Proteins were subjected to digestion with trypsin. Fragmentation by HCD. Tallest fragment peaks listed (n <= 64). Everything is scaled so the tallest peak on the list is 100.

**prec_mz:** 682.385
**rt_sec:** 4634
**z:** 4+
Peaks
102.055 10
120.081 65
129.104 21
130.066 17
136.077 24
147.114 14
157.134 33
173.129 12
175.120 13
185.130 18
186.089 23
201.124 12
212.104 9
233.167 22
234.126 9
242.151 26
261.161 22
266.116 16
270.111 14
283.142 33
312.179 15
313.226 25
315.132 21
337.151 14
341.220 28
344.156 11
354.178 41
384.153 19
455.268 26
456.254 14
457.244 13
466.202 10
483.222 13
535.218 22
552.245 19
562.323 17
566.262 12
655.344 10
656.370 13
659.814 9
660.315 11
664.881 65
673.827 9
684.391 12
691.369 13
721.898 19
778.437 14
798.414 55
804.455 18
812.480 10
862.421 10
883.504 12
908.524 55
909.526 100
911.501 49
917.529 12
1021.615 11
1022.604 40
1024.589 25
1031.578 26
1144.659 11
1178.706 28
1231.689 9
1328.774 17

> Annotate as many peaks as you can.
- 102.055: imm. E
- 120.081: imm. F
- 173.129: a2
- 175.120: y1
- 201.124: b2
- 312.179: y2
- 341.220: NIL internal
- 456.254: b8++
- 562.323: y4
- 656.370: y11-NH3++
- 664.881: y11++
- 691.369: y5
- 721.898: y12++
- 778.437: y13++
- 798.414: b7
- 804.455: y6
- 883.504: a8
- 908.524: y15++
- 911.501: b8
- 917.529: y7
- 1024.589: b9
- 1031.578: y8
- 1144.659: y9
- 1231.689: y10

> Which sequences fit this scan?
SLRPETNILFLNPSLNLLEHLHR
Match probability: 99%

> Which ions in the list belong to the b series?
b2, b7, b8 and b9.

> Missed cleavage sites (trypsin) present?
The peptide contains none.

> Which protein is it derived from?
Cytochrome B translational activator CBS2 (CBS2, P14905), residues 112 to 134.

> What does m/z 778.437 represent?
m/z 778.437: y13++, the last 13 residues (LNPSLNLLEHLHR), charge 2+.